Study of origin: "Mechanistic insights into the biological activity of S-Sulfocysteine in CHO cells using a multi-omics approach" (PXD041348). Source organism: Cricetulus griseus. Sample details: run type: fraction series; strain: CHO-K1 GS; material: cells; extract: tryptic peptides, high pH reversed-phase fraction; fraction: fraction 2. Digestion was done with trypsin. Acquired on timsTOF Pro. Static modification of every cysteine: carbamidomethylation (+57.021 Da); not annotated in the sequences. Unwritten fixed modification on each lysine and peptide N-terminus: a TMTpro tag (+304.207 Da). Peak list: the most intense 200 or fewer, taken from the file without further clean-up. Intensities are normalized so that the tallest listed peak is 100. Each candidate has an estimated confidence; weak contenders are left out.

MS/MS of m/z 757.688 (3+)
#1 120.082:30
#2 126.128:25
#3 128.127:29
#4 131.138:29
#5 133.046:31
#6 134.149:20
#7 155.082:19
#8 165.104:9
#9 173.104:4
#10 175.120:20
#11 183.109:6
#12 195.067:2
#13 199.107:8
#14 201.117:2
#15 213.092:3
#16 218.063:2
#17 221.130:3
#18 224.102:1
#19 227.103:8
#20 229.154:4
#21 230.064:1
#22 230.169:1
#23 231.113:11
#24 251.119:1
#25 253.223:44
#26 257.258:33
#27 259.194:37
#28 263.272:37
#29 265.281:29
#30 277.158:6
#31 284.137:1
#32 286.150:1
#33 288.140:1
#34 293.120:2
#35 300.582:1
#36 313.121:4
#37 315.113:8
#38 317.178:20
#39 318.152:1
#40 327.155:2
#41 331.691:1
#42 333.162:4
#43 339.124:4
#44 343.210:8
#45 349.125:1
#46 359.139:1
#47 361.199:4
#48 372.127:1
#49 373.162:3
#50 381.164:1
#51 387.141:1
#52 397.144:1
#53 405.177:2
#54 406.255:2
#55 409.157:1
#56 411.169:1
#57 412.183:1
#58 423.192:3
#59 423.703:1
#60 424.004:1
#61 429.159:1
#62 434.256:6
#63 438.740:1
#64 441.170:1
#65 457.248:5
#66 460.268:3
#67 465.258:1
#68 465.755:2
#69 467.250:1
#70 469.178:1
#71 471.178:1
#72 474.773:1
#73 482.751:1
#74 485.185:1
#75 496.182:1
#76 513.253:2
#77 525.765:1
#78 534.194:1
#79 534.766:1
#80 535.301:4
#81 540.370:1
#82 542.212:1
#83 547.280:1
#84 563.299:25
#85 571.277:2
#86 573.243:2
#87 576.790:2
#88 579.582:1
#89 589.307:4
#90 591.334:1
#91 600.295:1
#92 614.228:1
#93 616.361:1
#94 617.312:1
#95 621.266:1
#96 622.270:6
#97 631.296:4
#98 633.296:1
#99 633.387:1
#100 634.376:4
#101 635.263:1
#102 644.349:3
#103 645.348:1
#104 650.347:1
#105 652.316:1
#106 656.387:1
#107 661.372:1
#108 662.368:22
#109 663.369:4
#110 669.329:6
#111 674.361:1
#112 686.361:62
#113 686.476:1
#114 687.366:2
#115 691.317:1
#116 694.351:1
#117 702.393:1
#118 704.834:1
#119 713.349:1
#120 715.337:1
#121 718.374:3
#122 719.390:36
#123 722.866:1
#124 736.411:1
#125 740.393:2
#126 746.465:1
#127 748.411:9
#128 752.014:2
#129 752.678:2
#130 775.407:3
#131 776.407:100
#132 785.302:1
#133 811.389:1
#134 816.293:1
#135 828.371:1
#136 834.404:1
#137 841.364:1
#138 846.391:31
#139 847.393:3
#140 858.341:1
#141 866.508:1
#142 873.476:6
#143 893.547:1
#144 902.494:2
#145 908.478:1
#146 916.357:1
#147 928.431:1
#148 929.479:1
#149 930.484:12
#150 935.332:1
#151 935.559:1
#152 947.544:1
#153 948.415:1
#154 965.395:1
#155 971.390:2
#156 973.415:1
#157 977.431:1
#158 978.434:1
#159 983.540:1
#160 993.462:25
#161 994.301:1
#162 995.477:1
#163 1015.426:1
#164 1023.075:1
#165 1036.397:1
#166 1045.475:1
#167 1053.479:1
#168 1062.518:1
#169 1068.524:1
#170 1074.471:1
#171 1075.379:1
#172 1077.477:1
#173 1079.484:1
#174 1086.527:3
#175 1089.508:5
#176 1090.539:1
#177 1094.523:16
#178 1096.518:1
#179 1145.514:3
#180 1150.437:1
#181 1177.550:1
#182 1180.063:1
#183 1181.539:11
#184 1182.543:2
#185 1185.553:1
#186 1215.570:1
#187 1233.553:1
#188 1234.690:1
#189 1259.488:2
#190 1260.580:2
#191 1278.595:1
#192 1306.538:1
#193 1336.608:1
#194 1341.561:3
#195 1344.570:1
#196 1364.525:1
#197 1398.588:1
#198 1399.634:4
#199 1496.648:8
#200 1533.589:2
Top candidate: EEVGGPGCSTFCPEVWR
Conf.: confident
Also possible: none in contention
Modifications: only the fixed ones
Explained intensity: 56%
Backbone bonds with an ion: 16 of 16
Order not shown by the fragments: none
Annotated peaks: 120.082 = F immonium, 126.128 = reporter ion, 128.127 = reporter ion, 131.138 = reporter ion, 134.149 = reporter ion, 155.082 = int(GP), 175.120 = y(1), 199.107 = int(PE-28), 227.103 = int(PE), 286.150 = y(4)-18^2, 315.113 = int(PGC), 361.199 = y(2), 409.157 = int(TFC), 423.703 = y(6)^2, 434.256 = b(1), 460.268 = y(3), 496.182 = int(CSTF), 535.301 = a(2), 563.299 = b(2), 589.307 = y(4), 634.376 = a(3), 644.349 = b(3)-18, 645.348 = b(3)-18 isotope, 662.368 = b(3), 663.369 = b(3) isotope, 669.329 = y(5)-17, 686.361 = y(5), 687.366 = y(5) isotope, 719.390 = b(4), 748.411 = a(5), 752.014 = precursor-17^3, 776.407 = b(5), 828.371 = y(6)-18, 846.391 = y(6), 847.393 = y(6) isotope, 902.494 = a(7), 930.484 = b(7), 993.462 = y(7), 1077.477 = y(8)-17, 1094.523 = y(8), 1177.550 = b(9), 1181.539 = y(9), 1182.543 = y(9) isotope, 1260.580 = b(10)-18, 1278.595 = b(10), 1341.561 = y(10), 1398.588 = y(11)